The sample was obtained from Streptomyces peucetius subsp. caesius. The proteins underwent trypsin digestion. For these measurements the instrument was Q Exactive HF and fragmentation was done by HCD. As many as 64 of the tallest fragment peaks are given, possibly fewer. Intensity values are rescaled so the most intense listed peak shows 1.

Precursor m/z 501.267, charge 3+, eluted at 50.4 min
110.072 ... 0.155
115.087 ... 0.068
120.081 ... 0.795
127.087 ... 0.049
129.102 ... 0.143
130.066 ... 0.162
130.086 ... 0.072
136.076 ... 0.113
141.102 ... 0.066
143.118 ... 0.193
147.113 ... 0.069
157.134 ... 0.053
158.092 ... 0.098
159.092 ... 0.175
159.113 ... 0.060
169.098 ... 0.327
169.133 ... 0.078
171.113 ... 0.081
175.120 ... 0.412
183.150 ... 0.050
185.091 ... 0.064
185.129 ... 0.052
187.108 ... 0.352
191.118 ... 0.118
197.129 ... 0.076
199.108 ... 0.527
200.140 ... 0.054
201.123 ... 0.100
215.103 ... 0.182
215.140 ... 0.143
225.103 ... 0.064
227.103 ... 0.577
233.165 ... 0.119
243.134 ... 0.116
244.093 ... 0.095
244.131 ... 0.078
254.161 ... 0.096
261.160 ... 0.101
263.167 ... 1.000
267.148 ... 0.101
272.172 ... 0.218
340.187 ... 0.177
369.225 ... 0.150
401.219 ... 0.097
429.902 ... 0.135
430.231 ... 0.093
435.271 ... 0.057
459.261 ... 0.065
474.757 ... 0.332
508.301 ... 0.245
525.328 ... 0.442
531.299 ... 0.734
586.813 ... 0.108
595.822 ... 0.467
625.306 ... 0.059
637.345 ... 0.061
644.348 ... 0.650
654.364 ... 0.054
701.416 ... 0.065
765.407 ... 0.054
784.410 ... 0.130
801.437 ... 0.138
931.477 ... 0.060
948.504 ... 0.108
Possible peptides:
1) VDPELFFEPRPR (0.99)
Modifications: none | Formula: C70H104N18O19 | Calculated mass: 1500.7725 Da | Intensity explained: 73% | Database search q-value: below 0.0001 | Residues whose order the peaks leave open: V1-D2, P9-R10
Marked peaks:
ion	m/z
immonium F	120.081
y1-NH3	158.092
y1	175.120
a2	187.108
internal PE-CO	199.108
b2	215.103
internal EL-CO	215.140
internal PE	227.103
internal LF-CO	233.165
internal EL	243.134
y2-H2O	254.161
internal LF	261.160
y4^2	263.167
y2	272.172
internal PEL	340.187
y6^2	401.219
y10^3	429.902
y7^2	474.757
y4-NH3	508.301
y4	525.328
y8^2	531.299
y9-H2O^2	586.813
y9^2	595.822
y5-NH3	637.345
y10^2	644.348
y5	654.364
y6-NH3	784.410
y6	801.437
y7-NH3	931.477
y7	948.504